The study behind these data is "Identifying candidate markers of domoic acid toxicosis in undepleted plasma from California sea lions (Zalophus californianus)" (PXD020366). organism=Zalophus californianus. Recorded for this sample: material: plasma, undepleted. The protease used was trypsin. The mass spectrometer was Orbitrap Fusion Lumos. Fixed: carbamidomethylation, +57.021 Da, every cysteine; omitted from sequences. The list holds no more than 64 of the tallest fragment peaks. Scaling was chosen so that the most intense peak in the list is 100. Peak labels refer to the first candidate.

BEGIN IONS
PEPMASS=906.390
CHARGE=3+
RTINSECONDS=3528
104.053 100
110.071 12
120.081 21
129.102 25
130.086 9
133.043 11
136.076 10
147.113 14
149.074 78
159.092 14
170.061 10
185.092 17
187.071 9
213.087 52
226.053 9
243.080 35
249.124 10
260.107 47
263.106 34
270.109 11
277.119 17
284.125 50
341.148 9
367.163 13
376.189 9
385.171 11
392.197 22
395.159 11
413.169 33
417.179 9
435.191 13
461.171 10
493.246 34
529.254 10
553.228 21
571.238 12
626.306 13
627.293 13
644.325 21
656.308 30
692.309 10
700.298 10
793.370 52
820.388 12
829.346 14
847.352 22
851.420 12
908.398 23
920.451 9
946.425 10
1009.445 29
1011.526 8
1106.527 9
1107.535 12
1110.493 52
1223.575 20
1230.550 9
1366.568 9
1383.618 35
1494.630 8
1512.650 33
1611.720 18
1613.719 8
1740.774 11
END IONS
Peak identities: [(147.113, "y1"), (392.197, "y4"), (493.246, "y5"), (656.308, "y6"), (793.370, "y7"), (908.398, "y8"), (1009.445, "y9"), (1110.493, "y10"), (1223.575, "y11"), (1383.618, "y12"), (692.309, "y12 2+"), (1512.650, "y13"), (1611.720, "y14"), (1740.774, "y15"), (260.107, "b2"), (129.102, "y1-H2O"), (130.086, "y1-NH3"), (1494.630, "y13-H2O"), (243.080, "b2-NH3"), (185.092, "internal PD-CO"), (187.071, "internal DA"), (213.087, "internal PD"), (249.124, "internal TF"), (277.119, "internal FE"), (284.125, "internal PDA"), (341.148, "internal QPD"), (376.189, "internal FEV"), (413.169, "internal PDAE"), (435.191, "internal EGTF"), (571.238, "internal PDAEGT"), (104.053, "imm. M"), (110.071, "imm. H"), (120.081, "imm. F"), (133.043, "imm. C(cam)"), (136.076, "imm. Y")]
Proposed sequence: MQPDAEGTFEVECLTTDHYTGGMK
Confidence in the match: 99%
Chemical formula: C114H173N29O42S3 | Explained intensity: 67% | Bonds covered: 14 of 23 | Protein: Ceruloplasmin (LOC113918504, A0A6J2CL08) | Location: 687-710 | Precursor neutral mass: 2716.148 Da | Cleavage: one end was not made by the enzyme | Order taken from the database: M1-Q2, P3-F9, G21-M23